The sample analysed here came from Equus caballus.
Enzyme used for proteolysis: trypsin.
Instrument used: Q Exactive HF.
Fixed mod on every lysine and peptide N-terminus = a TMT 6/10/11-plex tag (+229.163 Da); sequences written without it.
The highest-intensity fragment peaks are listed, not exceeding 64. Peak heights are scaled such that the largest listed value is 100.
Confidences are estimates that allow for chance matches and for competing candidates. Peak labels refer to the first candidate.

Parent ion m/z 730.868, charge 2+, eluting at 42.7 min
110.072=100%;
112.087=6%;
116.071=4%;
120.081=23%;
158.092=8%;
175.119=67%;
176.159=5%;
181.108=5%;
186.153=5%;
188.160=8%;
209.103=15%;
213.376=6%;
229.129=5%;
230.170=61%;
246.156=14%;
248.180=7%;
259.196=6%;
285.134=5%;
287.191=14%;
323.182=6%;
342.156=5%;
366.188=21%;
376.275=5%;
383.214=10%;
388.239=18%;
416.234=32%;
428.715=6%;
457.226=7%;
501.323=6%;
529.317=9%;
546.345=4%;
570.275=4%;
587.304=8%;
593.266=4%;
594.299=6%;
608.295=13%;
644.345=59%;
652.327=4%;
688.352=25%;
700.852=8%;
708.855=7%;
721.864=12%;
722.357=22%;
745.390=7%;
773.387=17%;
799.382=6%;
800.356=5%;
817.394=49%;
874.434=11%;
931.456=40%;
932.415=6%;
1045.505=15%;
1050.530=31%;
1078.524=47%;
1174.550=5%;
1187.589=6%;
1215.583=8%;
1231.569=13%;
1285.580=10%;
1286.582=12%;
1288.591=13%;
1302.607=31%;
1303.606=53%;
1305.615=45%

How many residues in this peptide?
Residues: 11.

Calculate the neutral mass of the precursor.
The m/z less the proton mass (1.00728), all multiplied by 2, is 1459.721 Da.

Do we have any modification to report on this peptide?
No, none.

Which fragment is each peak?
110.072 → immonium H
112.087 → immonium R-NH3
120.081 → immonium F
158.092 → y_1-NH3
175.119 → y_1
181.108 → int(HA-CO)
209.103 → int(HA)
229.129 → y_2-NH3
230.170 → tag ion
246.156 → y_2
259.196 → a_1
285.134 → int(FH)
287.191 → b_1
342.156 → int(GFH)
366.188 → y_3-NH3
383.214 → y_3
388.239 → a_2
416.234 → b_2
501.323 → a_3
529.317 → b_3
570.275 → y_5-NH3
587.304 → y_5
608.295 → b_9++
644.345 → b_4
688.352 → y_6
721.864 → precursor-H2O++
722.357 → precursor-NH3++
745.390 → a_5
773.387 → b_5
799.382 → y_7-H2O
817.394 → y_7
874.434 → b_6
931.456 → b_7
932.415 → y_8
1045.505 → y_9
1050.530 → a_8
1078.524 → b_8
1174.550 → y_10
1187.589 → a_9
1215.583 → b_9

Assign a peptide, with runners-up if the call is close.
- GELDETGFHAR (99%)

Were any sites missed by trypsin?
No missed cleavages.

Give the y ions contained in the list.
y1, y2, y3, y5, y6, y7, y8, y9 and y10.

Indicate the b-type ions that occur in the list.
b1, b2, b3, b4, b5, b6, b7, b8 and b9.

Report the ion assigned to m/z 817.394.
Assignment for m/z 817.394: y_7, i.e. the last 7 residues (ETGFHAR), charge 1+.